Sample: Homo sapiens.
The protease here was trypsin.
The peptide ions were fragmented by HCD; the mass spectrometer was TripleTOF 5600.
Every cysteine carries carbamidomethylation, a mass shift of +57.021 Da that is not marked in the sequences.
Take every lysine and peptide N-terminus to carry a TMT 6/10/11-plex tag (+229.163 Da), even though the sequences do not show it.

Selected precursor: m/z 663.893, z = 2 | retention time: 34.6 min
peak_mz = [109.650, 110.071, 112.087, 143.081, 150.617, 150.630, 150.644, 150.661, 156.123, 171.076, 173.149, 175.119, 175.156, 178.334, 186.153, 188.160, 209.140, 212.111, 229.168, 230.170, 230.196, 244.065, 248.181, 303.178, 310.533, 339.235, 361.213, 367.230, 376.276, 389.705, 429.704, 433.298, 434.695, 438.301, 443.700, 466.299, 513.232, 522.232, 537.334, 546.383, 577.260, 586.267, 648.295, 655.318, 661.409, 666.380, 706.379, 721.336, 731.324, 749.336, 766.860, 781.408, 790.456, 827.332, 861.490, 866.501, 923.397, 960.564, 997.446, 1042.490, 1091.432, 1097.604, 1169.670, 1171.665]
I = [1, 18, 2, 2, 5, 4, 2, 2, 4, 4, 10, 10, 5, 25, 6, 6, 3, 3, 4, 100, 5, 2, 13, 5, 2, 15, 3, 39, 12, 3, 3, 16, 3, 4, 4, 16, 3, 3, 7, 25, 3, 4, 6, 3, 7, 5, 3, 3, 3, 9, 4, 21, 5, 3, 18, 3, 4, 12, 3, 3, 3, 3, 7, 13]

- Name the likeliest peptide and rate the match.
  HVAEDLGK
Est. probability: 0.99

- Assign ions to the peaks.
  110.071: imm H; 230.170: intact tag; 339.235: a1; 367.230: b1; 376.276: y1; 433.298: y2; 438.301: a2; 466.299: b2; 537.334: b3; 546.383: y3; 661.409: y4; 666.380: b4; 781.408: b5; 790.456: y5; 861.490: y6; 960.564: y7

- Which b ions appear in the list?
  b1, b2, b3, b4 and b5.